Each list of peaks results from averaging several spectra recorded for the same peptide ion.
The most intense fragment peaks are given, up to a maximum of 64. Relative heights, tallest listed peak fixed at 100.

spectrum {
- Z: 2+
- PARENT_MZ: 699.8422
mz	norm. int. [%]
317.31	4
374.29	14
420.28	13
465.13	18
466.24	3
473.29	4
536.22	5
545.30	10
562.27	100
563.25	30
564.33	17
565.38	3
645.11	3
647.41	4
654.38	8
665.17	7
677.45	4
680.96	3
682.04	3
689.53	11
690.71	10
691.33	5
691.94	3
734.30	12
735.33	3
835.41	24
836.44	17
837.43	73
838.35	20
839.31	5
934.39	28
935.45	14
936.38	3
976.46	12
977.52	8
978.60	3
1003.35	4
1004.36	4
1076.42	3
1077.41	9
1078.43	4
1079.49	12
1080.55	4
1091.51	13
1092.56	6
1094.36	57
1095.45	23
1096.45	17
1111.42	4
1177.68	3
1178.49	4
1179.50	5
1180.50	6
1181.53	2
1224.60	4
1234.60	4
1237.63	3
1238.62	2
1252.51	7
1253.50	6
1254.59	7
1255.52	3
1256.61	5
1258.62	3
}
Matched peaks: 562.27: y5 | 734.30: y7 | 835.41: y8 | 934.39: y9 | 465.13: b1 | 564.33: b2 | 837.43: b5 | 1111.42: b8 | 1224.60: b9 | 545.30: y5-17 | 647.41: b3-18 | 536.22: a2 | 466.24: b1+i | 563.25: y5+i | 565.38: b2+i | 735.33: y7+i | 836.44: y8+i | 838.35: b5+i | 935.45: y9+i
Sequences that fit:
#1 [+304.2054]-C[+57.0215]VTGDC[+57.0215]GGLR (99%)
Chemical formula: C48[13C]7H95N18[15N]O19S2
Theoretical neutral mass: 1397.6698 Da
Share of listed intensity explained: 53%
Cleavages seen: 6 of 9
Taxon: Arabidopsis thaliana
Order taken from the database: G4-D5, C6-G8

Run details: Taxonomy: Arabidopsis thaliana. Fragment ions were generated by CID. Fragment masses are of low resolution, good to about 0.5 m/z.